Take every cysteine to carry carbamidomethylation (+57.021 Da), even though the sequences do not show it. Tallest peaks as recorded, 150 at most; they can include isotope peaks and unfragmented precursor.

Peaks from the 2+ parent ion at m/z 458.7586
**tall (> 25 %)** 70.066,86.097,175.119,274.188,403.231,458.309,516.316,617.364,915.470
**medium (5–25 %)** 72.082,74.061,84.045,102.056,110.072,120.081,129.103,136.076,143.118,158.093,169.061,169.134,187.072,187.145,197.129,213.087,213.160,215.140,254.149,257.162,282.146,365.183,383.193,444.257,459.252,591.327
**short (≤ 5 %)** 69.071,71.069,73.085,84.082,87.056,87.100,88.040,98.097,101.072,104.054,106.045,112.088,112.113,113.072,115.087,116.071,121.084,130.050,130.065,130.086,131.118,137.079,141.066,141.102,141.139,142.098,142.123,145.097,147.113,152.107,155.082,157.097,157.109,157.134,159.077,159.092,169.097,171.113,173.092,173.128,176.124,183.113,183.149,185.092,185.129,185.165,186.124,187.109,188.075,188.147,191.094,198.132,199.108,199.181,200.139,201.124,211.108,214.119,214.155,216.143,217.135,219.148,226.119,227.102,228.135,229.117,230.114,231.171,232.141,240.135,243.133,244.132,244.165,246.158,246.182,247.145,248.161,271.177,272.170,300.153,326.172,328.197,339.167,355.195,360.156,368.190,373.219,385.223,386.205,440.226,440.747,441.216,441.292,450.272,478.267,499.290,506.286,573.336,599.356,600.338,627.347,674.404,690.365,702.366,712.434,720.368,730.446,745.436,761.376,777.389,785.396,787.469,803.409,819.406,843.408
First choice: EGLTLEVR
Conf.: secure, 99%
Modifications: none
Calculated mass: 915.5025 Da
Explained intensity: 55%
Cleavages seen: 7 of 7
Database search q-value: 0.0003
Protein match: Lipoprotein (SRIMR7_33985, A0ABY3ZBL7)
Species: Streptomyces rimosus
Peak annotations: imm(V) 72.082, imm(V) iso1 73.085, imm(T) 74.061, imm(E-H2O) 84.045, imm(L/I) 86.097, imm(L/I) iso1 87.100, a1 102.056, imm(R-NH3) 112.088, internal-GL-CO 143.118, y1-H2O 157.109, y1-NH3 158.093, a2 159.077, b2-H2O 169.061, internal-GL 171.113, y1 175.119, y1 iso1 176.124, b2 187.072, internal-LT-CO 187.145, b2 iso1 188.075, internal-LT-CO iso1 188.147, internal-LT-H2O 197.129, internal-LT-H2O iso1 198.132, internal-EV-CO 201.124, internal-EV-H2O 211.108, internal-LT 215.140, internal-LT iso1 216.143, internal-EV 229.117, internal-LE 243.133, y2-NH3 257.162, y2 274.188, b3-H2O 282.146, b3 300.153, b4-H2O 383.193, y3-H2O 385.223, y3-NH3 386.205, y3 403.231, y4-NH3 499.290, y4 516.316, y5-H2O 599.356, y5-NH3 600.338, y5 617.364, y6-H2O 712.434, y6 730.446, y7 787.469

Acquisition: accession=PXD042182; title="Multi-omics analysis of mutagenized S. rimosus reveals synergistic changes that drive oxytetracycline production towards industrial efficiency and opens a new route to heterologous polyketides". Species sampled: Streptomyces rimosus subsp. rimosus. The sample: material: cells. Protein digestion was performed with trypsin. Analysis was carried out on Q Exactive HF. These are deconvoluted peaks, so an ion of higher charge, the precursor included, can appear at its 1+ m/z.